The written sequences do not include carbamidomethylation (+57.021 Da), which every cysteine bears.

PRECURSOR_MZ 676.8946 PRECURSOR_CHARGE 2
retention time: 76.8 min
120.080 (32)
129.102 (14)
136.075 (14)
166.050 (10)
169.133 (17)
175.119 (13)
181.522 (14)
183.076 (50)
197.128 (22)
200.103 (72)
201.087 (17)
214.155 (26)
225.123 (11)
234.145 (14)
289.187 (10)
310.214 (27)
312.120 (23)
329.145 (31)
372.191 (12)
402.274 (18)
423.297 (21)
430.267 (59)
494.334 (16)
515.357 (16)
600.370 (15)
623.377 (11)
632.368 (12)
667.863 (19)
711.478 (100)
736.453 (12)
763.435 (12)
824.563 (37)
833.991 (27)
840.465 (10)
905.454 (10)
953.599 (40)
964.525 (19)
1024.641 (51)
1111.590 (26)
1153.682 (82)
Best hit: AQEAELPVLLAAK
Est. probability: 0.99
Theoretical neutral mass: 1351.7711 Da; Share of listed intensity explained: 65%; Bonds covered: 8 of 12; From protein: tRNA binding domain-containing protein (TGME49_223140, S8FEB0); Residues: 49-61; Species: Toxoplasma gondii; Observed mass: 1351.775 Da
Assignments:
120.080 (32) [n/a]
129.102 (14) [y(1)-H2O]
136.075 (14) [n/a]
166.050 (10) [n/a]
169.133 (17) [int PV-CO]
175.119 (13) [n/a]
181.522 (14) [n/a]
183.076 (50) [b(2)-NH3]
197.128 (22) [int PV]
200.103 (72) [b(2)]
201.087 (17) [int EA]
214.155 (26) [n/a]
225.123 (11) [n/a]
234.145 (14) [n/a]
289.187 (10) [y(3)]
310.214 (27) [int LPV]
312.120 (23) [b(3)-NH3]
329.145 (31) [b(3)]
372.191 (12) [n/a]
402.274 (18) [y(4)]
423.297 (21) [int LPVL]
430.267 (59) [n/a]
494.334 (16) [int PVLLA]
515.357 (16) [y(5)]
600.370 (15) [n/a]
623.377 (11) [n/a]
632.368 (12) [y(12)-H2O²⁺]
667.863 (19) [n/a]
711.478 (100) [y(7)]
736.453 (12) [n/a]
763.435 (12) [n/a]
824.563 (37) [y(8)]
833.991 (27) [n/a]
840.465 (10) [n/a]
905.454 (10) [n/a]
953.599 (40) [y(9)]
964.525 (19) [n/a]
1024.641 (51) [y(10)]
1111.590 (26) [n/a]
1153.682 (82) [y(11)]

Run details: The sample is from Toxoplasma gondii ME49. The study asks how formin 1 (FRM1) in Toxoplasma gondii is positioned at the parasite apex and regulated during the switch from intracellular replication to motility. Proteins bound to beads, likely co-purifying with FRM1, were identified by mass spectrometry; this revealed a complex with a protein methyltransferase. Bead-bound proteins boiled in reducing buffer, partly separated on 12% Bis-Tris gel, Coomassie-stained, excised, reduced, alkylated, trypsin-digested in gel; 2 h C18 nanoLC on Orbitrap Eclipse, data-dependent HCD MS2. Conditions of this sample: strain: ME49; extract: in-gel tryptic digest. The proteins were cleaved with trypsin. Mass spectrometer: Orbitrap Eclipse.